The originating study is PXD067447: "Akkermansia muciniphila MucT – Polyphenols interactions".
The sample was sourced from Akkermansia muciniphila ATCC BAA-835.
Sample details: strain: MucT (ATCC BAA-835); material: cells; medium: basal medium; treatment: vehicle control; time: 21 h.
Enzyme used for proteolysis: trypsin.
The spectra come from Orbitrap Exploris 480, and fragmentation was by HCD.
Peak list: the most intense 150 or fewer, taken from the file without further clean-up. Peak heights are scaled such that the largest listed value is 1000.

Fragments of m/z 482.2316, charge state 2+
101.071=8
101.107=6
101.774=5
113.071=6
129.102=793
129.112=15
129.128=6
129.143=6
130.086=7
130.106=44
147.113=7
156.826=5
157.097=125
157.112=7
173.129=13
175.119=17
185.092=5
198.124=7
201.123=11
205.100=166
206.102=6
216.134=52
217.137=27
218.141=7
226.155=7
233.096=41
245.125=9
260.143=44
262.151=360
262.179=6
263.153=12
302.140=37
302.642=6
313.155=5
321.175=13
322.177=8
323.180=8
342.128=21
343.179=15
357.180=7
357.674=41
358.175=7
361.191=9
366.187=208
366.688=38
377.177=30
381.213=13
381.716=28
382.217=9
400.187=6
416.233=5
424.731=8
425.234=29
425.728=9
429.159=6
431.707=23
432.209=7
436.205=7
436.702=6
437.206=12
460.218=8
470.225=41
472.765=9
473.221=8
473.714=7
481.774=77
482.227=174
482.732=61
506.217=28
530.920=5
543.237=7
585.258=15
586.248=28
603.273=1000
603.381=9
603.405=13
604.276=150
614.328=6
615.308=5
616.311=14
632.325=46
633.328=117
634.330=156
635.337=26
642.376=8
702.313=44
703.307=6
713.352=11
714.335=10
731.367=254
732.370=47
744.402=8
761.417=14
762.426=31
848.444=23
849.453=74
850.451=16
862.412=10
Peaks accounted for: y_5 = 603.273 | y_2 = 262.151 | y_6 = 731.367 | y_6(2+) = 366.187 | a_2 = 205.100 | y_5 M+1 = 604.276 | y_6 M+1 = 732.370 | internal-MK = 260.143 | b_6 = 702.313 | y_6-NH3(2+) = 357.674 | b_2 = 233.096 | internal-KPED = 470.225 | y_6(2+) M+1 = 366.688 | y_5(2+) = 302.140 | y_3 = 377.177 | y_5-NH3 = 586.248 | y_4 = 506.217 | y_7(2+) = 431.707 | internal-PED = 342.128 | y_1 = 175.119 | b_3-H2O = 343.179 | y_5-H2O = 585.258 | imm(R) = 129.112 | y_2 M+1 = 263.153 | y_6-H2O = 713.352 | y_7 = 862.412 | y_6-NH3 = 714.335 | b_3 = 361.191 | y_2-NH3 = 245.125 | p-H2O(2+) = 473.221 | y_6-H2O(2+) = 357.180 | p-NH3(2+) = 473.714 | y_6-NH3(2+) M+1 = 358.175 | internal-KP = 226.155 | y_7(2+) M+1 = 432.209 | y_5(2+) M+1 = 302.642 | internal-PEDS = 429.159 | imm(K) = 101.107 | a_2 M+1 = 206.102
Call: TMKPEDSR
Est. probability: 99%
Modifications: none; Share of listed intensity explained: 56%; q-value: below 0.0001; Source protein: Pyruvate, phosphate dikinase (Amuc_1974, B2UNS1); Residues: 549-556; Measured neutral mass: 962.449 Da; Order not shown by the fragments: none